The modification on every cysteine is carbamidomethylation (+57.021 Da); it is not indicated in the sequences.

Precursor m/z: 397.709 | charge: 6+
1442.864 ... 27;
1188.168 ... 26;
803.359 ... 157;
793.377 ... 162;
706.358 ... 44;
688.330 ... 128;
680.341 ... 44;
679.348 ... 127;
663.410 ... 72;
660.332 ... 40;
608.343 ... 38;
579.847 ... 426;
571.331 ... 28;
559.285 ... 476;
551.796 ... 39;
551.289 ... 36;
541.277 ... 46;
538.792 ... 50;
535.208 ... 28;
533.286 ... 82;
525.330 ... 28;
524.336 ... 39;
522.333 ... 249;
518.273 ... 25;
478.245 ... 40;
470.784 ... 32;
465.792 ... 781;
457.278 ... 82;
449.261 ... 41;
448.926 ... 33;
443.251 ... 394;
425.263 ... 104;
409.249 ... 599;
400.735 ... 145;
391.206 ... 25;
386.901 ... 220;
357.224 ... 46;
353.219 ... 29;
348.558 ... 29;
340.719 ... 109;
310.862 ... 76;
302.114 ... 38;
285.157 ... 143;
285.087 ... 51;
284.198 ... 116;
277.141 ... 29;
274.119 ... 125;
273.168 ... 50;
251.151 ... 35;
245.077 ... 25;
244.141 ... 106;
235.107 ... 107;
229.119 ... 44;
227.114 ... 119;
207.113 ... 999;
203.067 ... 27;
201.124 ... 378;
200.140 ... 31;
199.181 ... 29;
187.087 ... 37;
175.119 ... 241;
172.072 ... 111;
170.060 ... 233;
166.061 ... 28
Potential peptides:
- SFSRISDEDWDIIHRVHLR (0.99)
Formula: C105H161N33O31
Calculated monoisotopic mass: 2380.2036 Da
Matched intensity: 66%
Protein: Peroxisomal multifunctional enzyme type 2 (Hsd17b4, P51660)
Location: 107-125
Precursor neutral mass: 2380.210 Da
Order taken from the database: S1-F2, S3-R4, I5-D7, E8-D9, H17-L18
Annotated peaks: 207.113 a2, 465.792 y7^2, 409.249 y6^2, 579.847 y9^2, 201.124 IS internal, 522.333 y8^2, 175.119 y1, 386.901 y9^3, 793.377 b7, 400.735 y6-NH3^2, 274.119 DW-CO internal, 340.719 y5^2, 235.107 b2, 244.141 SR internal, 425.263 y3, 457.278 y7-NH3^2, 310.862 y7^3, 663.410 y5-NH3, 273.168 y6^3, 357.224 SRI internal, 229.119 DI internal, 449.261 y10^3+i, 478.245 b4, 524.336 y4, 302.114 DW internal, 251.151 IH internal, 448.926 y10^3, 348.558 y8^3, 571.331 y9-NH3^2, 203.067 SD internal, 245.077 DE internal, 391.206 FSR internal

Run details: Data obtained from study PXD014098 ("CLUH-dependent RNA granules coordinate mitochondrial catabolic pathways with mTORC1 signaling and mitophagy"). The biological source of the sample is Mus musculus. Digestion of the proteins employed trypsin. The fragmentation method was HCD, and the measurements were made on Q Exactive.